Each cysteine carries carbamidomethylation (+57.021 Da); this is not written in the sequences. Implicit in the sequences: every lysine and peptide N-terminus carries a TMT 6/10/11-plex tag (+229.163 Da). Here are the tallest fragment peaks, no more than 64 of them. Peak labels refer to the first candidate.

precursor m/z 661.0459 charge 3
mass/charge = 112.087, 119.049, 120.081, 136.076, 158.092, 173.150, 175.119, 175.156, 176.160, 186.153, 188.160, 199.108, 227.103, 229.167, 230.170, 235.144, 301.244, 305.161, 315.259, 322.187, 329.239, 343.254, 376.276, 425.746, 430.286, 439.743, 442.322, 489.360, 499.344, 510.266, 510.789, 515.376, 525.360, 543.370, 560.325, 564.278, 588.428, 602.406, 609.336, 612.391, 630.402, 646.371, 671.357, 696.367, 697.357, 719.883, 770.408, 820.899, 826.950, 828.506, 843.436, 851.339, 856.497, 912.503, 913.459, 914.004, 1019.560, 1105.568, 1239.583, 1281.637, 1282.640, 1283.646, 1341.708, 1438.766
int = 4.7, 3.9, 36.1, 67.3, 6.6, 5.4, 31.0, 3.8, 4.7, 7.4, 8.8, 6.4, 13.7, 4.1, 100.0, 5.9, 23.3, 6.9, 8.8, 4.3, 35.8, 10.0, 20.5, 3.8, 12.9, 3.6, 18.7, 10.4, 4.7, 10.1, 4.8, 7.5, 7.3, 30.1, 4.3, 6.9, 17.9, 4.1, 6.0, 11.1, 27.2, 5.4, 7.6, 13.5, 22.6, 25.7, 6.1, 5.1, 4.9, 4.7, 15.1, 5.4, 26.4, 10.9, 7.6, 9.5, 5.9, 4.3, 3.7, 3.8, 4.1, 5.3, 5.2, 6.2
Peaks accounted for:
- 230.170: tag ion
- 329.239: b1
- 543.370: b3
- 719.883: y11^2
- 301.244: a1
- 376.276: y1
- 442.322: b2
- 588.428: y3
- 489.360: y2
- 671.357: y10^2
- 515.376: a3
- 525.360: b3-18
- 1438.766: y11
- 770.408: y12^2
- 1341.708: y10
- 826.950: y13^2
Call: VLTPPMGTVMDVLK with a sodium ion in place of a proton (+21.982 Da) (unlocalised) - 0.90
From protein: Transforming growth factor-beta-induced protein ig-h3 (TGFBI, Q15582)
Residues: 497-510
Organism: Homo sapiens
Neutral mass: 1980.116 Da

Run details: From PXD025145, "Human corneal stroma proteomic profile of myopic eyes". This sample is of Homo sapiens origin. Recorded for this sample: run type: fraction series; material: corneal stroma tissue (surgical lenticule); clinical group: myopia; tmt channels: low myopia (3 pools) and high myopia (3 pools); fraction: fraction 14. The peptides come from proteins digested with trypsin. Spectra from Q Exactive, fragmentation method HCD.